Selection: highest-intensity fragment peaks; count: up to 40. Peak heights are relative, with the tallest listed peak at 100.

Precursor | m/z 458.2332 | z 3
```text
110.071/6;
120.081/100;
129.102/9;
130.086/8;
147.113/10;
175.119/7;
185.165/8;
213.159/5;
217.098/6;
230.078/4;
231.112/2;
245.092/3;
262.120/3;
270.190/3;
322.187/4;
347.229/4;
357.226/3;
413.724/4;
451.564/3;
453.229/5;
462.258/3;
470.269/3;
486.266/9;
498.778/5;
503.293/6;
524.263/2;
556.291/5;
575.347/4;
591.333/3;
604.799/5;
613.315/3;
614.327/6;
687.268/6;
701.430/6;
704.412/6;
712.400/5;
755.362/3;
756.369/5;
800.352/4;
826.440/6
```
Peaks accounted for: 147.11 = y1; 347.23 = y3; 462.26 = y4; 575.35 = y5; 712.40 = y6; 826.44 = y7; 413.72 = y7^2+; 470.27 = y8^2+; 498.78 = y9^2+; 556.29 = y10^2+; 613.32 = y11^2+; 262.12 = b2; 129.10 = y1-H2O; 130.09 = y1-NH3; 245.09 = b2-NH3; 604.80 = b11-H2O^2+; 230.08 = internal ND; 110.07 = Imm-H; 120.08 = Imm-F
Top hit: FNDGLNHLDSLK
Posterior probability: 0.99
Alternatives: -
Mods: none
Molecular formula: C60H93N17O20
Mass error: -0.4 ppm
Matched intensity: 64%
Cleavages seen: 10 of 11
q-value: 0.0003
Measured neutral mass: 1371.678 Da
Termini: one end was not made by the enzyme
Residues whose order the peaks leave open: S10-L11

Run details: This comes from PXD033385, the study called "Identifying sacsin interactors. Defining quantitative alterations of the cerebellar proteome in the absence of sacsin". Species listed for the study: Homo sapiens and Mus musculus. Conditions of this sample: strain: C57BL/6; material: cerebellum; genotype: Sacs knockout; extract: whole tissue lysate (8 M urea); method: Orbitrap Exploris 480. The digest was prepared with trypsin. Peptides were fragmented with HCD.